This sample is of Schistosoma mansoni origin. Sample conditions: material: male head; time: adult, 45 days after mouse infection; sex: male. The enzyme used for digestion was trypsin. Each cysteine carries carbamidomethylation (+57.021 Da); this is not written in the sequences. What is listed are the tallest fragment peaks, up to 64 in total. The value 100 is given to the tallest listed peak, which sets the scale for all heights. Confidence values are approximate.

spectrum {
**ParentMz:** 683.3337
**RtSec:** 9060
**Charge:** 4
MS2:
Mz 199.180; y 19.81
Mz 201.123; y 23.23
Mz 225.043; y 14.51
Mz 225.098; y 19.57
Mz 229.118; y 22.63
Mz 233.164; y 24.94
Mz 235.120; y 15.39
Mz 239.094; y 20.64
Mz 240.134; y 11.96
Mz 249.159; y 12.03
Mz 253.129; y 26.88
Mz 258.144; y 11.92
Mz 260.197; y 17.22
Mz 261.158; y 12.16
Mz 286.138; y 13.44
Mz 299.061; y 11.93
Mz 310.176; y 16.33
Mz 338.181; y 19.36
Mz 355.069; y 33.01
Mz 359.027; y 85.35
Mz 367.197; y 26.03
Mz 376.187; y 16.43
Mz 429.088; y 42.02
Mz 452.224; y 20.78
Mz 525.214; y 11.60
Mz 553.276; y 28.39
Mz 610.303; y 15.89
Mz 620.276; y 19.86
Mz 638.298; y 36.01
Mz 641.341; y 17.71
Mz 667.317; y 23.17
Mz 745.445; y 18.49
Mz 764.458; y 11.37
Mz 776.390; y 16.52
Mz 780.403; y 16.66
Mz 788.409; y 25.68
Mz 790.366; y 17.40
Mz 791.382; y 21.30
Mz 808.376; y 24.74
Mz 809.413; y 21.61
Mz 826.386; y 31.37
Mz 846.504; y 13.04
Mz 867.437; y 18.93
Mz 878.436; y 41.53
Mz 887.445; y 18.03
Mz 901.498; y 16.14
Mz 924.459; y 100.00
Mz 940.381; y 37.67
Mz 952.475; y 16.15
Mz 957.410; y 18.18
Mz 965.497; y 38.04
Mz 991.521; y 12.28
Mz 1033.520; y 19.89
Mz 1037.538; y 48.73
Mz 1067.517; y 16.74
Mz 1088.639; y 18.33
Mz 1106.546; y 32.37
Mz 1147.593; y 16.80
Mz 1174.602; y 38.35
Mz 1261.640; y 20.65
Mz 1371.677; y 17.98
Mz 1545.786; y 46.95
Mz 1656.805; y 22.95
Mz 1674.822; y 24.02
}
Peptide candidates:
1. ISHNWSTMVEGVQSHIGSLNWGYK	almost certain, 99%
Chemical formula: C122H180N34O36S
Precursor mass error: +1.3 ppm
Intensity explained: 52%
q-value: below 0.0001
Measured neutral mass: 2729.306 Da
Assignments: y2 = 310.176 | y3 = 367.197 | y4 = 553.276 | y5 = 667.317 | y6 = 780.403 | y7 = 867.437 | y8 = 924.459 | y9 = 1037.538 | y10 = 1174.602 | y11 = 1261.640 | y14 = 1545.786 | y15 = 1674.822 | y16++ = 887.445 | b2 = 201.123 | b3 = 338.181 | b4 = 452.224 | b5 = 638.298 | b7 = 826.386 | b8 = 957.410 | y12-H2O = 1371.677 | y15-H2O = 1656.805 | y16-H2O++ = 878.436 | b7-H2O = 808.376 | b8-NH3 = 940.381 | int(SH) = 225.098 | int(VE) = 229.118 | int(IGS-H2O) = 240.134 | int(IGS) = 258.144 | int(VEG) = 286.138